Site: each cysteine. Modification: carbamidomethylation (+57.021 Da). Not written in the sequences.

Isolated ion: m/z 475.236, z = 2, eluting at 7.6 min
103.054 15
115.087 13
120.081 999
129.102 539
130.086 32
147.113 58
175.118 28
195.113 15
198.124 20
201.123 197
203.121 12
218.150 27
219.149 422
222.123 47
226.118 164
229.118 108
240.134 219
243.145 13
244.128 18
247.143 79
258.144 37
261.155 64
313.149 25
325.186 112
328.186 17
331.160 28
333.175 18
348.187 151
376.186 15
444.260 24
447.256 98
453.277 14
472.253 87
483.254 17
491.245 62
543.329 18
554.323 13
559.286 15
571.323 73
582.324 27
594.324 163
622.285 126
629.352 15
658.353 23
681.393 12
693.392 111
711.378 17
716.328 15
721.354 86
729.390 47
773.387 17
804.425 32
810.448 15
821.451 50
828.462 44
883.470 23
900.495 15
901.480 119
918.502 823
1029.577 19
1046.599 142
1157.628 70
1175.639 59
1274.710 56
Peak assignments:
129.102	y1-H2O
130.086	y1-NH3
147.113	y1
201.123	a2
218.150	y2
229.118	b2
328.186	b3
333.175	y3
491.245	y5
622.285	y6
721.354	y7
Best hit: DLVMGTDAK
Probability: 90%
Close rivals: none found
Mods: none; Observed mass: 948.457 Da; Residues the ladder does not order: D1-L2, G5-T6

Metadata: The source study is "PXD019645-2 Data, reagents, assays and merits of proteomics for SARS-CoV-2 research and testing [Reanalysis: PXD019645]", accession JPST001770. The protease used was trypsin. The mass spectrometer used for acquisition was Orbitrap Fusion Lumos.